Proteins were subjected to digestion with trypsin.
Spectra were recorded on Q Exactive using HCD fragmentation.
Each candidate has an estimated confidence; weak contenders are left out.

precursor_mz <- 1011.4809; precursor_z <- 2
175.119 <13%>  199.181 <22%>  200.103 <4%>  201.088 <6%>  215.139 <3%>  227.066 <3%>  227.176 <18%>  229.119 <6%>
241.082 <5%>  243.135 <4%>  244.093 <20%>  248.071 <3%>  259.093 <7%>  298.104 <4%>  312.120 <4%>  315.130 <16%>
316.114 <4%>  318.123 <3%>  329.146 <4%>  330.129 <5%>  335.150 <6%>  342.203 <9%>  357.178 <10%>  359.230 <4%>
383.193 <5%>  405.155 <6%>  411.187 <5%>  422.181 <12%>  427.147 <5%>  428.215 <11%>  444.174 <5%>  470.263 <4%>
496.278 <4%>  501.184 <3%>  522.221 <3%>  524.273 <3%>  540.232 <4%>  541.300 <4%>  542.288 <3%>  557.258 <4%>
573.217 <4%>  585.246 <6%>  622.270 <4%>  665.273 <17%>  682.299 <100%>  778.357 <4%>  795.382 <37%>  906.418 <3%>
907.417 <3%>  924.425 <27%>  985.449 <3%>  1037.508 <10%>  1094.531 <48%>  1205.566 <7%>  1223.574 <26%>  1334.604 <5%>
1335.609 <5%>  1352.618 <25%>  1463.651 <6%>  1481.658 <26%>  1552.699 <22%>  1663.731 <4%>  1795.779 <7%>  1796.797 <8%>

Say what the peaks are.
y1 +R 175.119, y2 +C(cam) 335.150, y3 +S 422.181, y4 +Y 585.246, y5 +P 682.299, y6 +L 795.382, y7 +E 924.425, y8 +L 1037.508, y9 +G 1094.531, y10 +E 1223.574, y11 +E 1352.618, y12 +E 1481.658, y13 +A 1552.699, y15 +DQ 1795.779, b2 +IL 227.176, b3 +D 342.203, b4 +Q 470.263, b5 +A 541.300, b9 985.449, y2-NH3 318.123, y3-NH3 405.155, y5-NH3 665.273, y6-NH3 778.357, y7-H2O 906.418, y10-H2O 1205.566, y11-H2O 1334.604, y12-H2O 1463.651, y14-NH3 1663.731, b5-NH3 524.273, a2 199.181, internal QA 200.103, internal AE 201.088, internal LE-CO 215.139, internal LD 229.119, internal EE-H2O 241.082, internal LE 243.135, internal DQ 244.093, internal SC(cam) 248.071, internal EE 259.093, internal EEG-H2O 298.104, internal AEE-H2O 312.120, internal DQA 315.130, internal EEG 316.114, internal QAE 329.146, internal AEE 330.129, internal LDQ 357.178, internal LDQA 428.215, internal DQAE 444.174, y7-H2O isotope 907.417, y11-H2O isotope 1335.609, y15 isotope 1796.797

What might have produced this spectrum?
* ILDQAEEEGLELPYSC(cam)R (prob. 0.99)